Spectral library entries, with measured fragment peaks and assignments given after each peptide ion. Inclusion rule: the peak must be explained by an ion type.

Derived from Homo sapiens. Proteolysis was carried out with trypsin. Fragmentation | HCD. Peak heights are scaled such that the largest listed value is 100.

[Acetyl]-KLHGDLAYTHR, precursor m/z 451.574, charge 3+
110.072  16 Imm-H
136.076  71 Imm-Y
175.119  28 y(1)
195.087  6 internal HG
207.114  7 y(3) 2+
237.123  4 internal YT-CO
239.114  6 internal TH
251.151  6 internal LH
256.202  16 a(2)
265.118  3 internal YT
284.197  5 b(2)
288.648  9 y(4) 2+
310.115  9 internal HGD
312.178  30 y(2)
413.226  81 y(3)
421.257  6 b(3)
423.200  8 internal LHGD
535.259  7 y(9) 2+
558.279  11 y(4)-H2O
576.289  100 y(4)
593.305  33 b(5)
647.326  19 y(5)
678.395  7 a(6)
706.388  53 b(6)
749.431  4 a(7)
760.415  4 y(6)
777.426  52 b(7)
940.489  5 b(8)
Conf.: 0.99